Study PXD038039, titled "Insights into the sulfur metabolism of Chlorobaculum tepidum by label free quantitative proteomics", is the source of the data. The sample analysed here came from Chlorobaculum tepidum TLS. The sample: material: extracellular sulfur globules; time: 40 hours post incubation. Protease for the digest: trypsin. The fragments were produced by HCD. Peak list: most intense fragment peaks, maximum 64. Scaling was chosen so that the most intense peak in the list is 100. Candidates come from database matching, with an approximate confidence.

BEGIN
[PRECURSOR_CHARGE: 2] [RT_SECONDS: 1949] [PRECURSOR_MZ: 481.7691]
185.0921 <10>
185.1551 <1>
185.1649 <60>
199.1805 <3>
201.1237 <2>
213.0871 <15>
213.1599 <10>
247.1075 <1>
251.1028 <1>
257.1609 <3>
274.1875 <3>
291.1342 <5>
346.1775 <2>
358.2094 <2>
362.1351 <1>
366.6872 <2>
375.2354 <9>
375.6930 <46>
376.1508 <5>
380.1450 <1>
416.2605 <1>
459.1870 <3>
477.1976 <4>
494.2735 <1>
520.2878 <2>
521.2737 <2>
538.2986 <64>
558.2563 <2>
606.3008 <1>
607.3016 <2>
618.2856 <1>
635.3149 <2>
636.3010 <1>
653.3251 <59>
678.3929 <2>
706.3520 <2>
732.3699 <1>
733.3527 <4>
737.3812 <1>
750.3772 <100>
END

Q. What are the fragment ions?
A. int. PD-CO = 185.09 | a_2 = 185.16 | int. TV = 201.12 | int. PD = 213.09 | b_2 = 213.16 | y_2-NH3 = 257.16 | y_2 = 274.19 | y_3-NH3 = 358.21 | int. DYT-H2O = 362.14 | y_6-H2O²⁺ = 366.69 | y_3 = 375.24 | y_6²⁺ = 375.69 | int. PDY = 376.15 | int. DYT = 380.15 | int. PDYT = 477.20 | y_4-H2O = 520.29 | y_4-NH3 = 521.27 | y_4 = 538.30 | y_5-H2O = 635.31 | y_5-NH3 = 636.30 | y_5 = 653.33 | y_6-H2O = 732.37 | y_6-NH3 = 733.35 | y_6 = 750.38

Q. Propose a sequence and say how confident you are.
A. VIPDYTVR
Confidence: 0.99